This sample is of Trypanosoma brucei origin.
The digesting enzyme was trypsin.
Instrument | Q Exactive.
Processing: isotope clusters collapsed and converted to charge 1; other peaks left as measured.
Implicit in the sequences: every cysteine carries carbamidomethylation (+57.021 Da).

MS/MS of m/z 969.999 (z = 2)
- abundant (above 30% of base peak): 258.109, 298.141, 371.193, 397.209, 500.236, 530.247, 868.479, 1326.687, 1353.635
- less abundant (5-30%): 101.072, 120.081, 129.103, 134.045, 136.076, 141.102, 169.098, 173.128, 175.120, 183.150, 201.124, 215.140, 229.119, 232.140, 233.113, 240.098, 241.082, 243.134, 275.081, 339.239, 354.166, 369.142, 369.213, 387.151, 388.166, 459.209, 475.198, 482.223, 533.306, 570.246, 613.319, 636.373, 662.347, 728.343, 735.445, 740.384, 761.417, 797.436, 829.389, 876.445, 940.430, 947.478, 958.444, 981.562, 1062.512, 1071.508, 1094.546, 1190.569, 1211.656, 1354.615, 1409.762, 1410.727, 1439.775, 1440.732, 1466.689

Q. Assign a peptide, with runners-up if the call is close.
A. IEQELDTEIKPIPAEVD
Match probability: 0.99
Not ruled out: n/a

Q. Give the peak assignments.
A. [(530.247, "y5"), (298.141, "int PAE"), (371.193, "b3"), (258.109, "int EQ"), (397.209, "int PAEV"), (500.236, "b4"), (868.479, "y8"), (1326.687, "y12"), (243.134, "b2"), (169.098, "int PA"), (101.072, "Imm-Q"), (740.384, "y7"), (215.140, "a2"), (240.098, "int EQ-H2O"), (958.444, "b8"), (233.113, "y2"), (369.142, "int EQE-H2O"), (134.045, "y1"), (201.124, "int LD-CO"), (981.562, "y9"), (482.223, "b4-H2O"), (339.239, "int IKP"), (1211.656, "y11"), (387.151, "int EQE"), (459.209, "int ELDT"), (1409.762, "b12"), (229.119, "int LD"), (141.102, "int PA-CO"), (613.319, "b5"), (829.389, "b7"), (940.430, "b8-H2O"), (1439.775, "y13"), (728.343, "b6"), (354.166, "b3-NH3")]

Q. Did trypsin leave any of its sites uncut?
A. No, none.

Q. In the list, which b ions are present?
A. b2, b3, b4, b5, b6, b7, b8 and b12.

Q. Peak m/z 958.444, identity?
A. Peak at m/z 958.444, assigned b8: the first 8 residues (IEQELDTE), charge 1+.